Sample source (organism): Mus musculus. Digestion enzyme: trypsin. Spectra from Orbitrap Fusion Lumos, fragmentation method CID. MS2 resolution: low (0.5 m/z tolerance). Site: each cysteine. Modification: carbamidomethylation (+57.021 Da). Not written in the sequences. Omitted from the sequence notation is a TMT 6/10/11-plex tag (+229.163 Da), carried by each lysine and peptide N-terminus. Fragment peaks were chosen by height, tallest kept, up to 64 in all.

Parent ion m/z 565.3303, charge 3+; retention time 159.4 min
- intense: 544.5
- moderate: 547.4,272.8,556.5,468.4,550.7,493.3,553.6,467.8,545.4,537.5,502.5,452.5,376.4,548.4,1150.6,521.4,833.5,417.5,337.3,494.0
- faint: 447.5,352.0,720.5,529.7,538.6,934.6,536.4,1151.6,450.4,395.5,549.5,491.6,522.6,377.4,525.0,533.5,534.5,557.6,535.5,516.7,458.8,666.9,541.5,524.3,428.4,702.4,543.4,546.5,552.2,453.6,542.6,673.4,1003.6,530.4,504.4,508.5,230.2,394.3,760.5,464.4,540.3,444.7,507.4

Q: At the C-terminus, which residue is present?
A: Lysine, i.e. K.

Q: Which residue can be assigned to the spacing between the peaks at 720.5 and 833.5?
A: Measured gap 113.0 versus residue mass 113.1: a match to leucine or isoleucine (L/I).

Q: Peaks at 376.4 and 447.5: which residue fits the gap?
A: Subtraction gives 71.1, which matches the residue mass of alanine (A) (71.0).

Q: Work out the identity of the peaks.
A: 376.4 y1 +K, 447.5 y2 +A, 544.5 y3 +P, 272.8 y3++, 673.4 y4 +E, 337.3 y4++, 760.5 y5 +S, 720.5 b4, 833.5 b5 +L, 417.5 b5++, 934.6 b6 +T, 467.8 b6++, 1150.6 b8 +SE, 536.4 y8-H2O++, 702.4 b4-H2O, 1003.6 b7-H2O, 502.5 b7-H2O++, 1151.6 b8 M+1

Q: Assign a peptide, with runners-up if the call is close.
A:
  VLYDLTSEPAK: 0.99

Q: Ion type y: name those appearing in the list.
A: y1, y2, y3, y4 and y5.